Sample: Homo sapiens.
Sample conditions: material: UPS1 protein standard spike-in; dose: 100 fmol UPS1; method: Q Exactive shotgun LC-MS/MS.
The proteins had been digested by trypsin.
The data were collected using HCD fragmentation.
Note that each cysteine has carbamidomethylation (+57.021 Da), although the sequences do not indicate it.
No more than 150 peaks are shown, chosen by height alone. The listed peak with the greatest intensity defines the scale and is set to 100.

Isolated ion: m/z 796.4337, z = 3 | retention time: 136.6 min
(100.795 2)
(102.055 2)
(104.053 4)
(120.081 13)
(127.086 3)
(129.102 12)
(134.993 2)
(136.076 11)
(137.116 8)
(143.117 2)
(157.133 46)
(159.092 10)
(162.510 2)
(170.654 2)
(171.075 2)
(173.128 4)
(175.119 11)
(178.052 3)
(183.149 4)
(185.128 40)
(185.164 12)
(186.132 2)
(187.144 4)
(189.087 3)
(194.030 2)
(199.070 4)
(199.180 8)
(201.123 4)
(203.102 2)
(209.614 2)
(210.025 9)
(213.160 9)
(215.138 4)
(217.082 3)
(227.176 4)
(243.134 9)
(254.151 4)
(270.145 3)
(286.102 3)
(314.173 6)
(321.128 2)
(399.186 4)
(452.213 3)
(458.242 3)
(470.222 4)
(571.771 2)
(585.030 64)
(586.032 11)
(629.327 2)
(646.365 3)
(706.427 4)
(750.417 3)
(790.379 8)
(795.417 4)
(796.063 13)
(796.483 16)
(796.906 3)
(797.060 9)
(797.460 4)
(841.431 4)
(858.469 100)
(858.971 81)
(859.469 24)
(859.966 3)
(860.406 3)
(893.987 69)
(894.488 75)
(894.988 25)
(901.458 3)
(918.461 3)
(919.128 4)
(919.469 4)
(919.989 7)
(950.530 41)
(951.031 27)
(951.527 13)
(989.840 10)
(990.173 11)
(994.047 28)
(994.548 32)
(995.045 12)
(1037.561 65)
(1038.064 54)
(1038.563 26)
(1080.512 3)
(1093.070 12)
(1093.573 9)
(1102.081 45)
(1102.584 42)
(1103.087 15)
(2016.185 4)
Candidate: ALESSIAPIVIFASNRGNCVIR (highly likely)
Molecular formula: C104H175N31O31S
Error: +0.1 ppm
Share of listed intensity explained: 75%
Cleavages seen: 7 of 21
Protein match: RuvB-like 1 (RUVBL1, Q9Y265)
Residues: 318-339
Neutral mass: 2386.279 Da
Assignments: 175.12 y1+, 858.47 y15++, 893.99 y16++, 950.53 y17++, 994.05 y18++, 1037.56 y19++, 1102.08 y20++, 185.13 b2+, 314.17 b3+, 1093.07 y20-H2O++, 470.22 b5-H2O+, 157.13 a2+, 173.13 int. SI-CO, 185.16 int. IV-CO, 189.09 int. ES-CO, 199.07 int. ES-H2O, 201.12 int. SI, 213.16 int. IV, 215.14 int. LE-CO, 217.08 int. ES, 243.13 int. LE, 102.06 Imm-E, 120.08 Imm-F, 186.13 b2+ iso1, 858.97 y15++ iso1, 859.47 y15++ iso2, 859.97 y15++ iso3, 894.49 y16++ iso1, 894.99 y16++ iso2, 951.03 y17++ iso1, 951.53 y17++ iso2, 994.55 y18++ iso1, 995.05 y18++ iso2, 1038.06 y19++ iso1, 1038.56 y19++ iso2, 1093.57 y20-H2O++ iso1, 1102.58 y20++ iso1, 1103.09 y20++ iso2